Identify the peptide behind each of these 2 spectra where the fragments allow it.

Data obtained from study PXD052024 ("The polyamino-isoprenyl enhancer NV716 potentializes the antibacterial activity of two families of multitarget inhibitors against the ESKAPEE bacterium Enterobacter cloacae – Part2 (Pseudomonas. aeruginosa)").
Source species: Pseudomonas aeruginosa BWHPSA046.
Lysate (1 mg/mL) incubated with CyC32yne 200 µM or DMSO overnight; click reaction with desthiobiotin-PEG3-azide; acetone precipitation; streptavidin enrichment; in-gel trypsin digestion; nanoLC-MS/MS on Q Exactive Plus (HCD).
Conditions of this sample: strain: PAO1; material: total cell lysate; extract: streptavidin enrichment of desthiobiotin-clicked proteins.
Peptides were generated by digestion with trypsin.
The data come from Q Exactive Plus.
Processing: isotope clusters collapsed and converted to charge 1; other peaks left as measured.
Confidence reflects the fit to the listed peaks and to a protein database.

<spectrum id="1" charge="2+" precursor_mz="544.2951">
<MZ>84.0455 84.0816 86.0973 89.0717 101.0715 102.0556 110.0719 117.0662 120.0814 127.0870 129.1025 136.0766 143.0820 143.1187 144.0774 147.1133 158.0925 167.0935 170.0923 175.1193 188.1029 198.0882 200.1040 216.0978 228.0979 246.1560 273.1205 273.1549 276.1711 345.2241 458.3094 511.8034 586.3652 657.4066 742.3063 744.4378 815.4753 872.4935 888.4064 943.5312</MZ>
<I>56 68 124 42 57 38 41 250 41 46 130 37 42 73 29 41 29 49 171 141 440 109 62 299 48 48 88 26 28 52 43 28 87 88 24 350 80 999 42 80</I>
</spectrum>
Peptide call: [+57.0215]-SAGASAQLVAR
Reliability: 0.80
Peak annotations:
- y1, 175.12
- y2, 246.16
- y3, 345.22
- y4, 458.31
- y5, 586.37
- y6, 657.41
- y7, 744.44
- y8, 815.48
- y9, 872.49
- y10, 943.53
- b2, 216.10
- b3, 273.12
- y1-NH3, 158.09
- b2-H2O, 198.09
- a1, 117.07
- a2, 188.10
- AQ internal, 200.10
- immonium Q-NH3, 84.05
- immonium L/I, 86.10
- immonium Q, 101.07

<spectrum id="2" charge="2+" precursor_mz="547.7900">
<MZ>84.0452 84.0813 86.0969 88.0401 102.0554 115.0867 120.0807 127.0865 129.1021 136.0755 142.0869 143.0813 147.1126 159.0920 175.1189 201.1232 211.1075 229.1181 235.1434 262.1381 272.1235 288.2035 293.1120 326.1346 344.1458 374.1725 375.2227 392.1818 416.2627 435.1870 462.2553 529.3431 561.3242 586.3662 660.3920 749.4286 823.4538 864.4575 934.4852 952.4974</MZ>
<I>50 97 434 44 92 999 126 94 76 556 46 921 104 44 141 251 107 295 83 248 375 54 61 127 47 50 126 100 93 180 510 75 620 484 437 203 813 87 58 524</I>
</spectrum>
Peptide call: [+43.0058]-VEYVVSLDK
Reliability: 0.80
Peak annotations:
- y1, 147.11
- y2, 262.14
- y3, 375.22
- y4, 462.26
- y5, 561.32
- y6, 660.39
- y7, 823.45
- y8, 952.50
- b1, 143.08
- b2, 272.12
- b3, 435.19
- y1-H2O, 129.10
- y8-H2O, 934.49
- a1, 115.09
- SL internal, 201.12
- LD internal, 229.12
- EY internal, 293.11
- EYV-H2O internal, 374.17
- EYV internal, 392.18
- immonium E-H2O, 84.05
- immonium K-NH3, 84.08
- immonium L/I, 86.10
- immonium D, 88.04
- immonium E, 102.06
- immonium Y, 136.08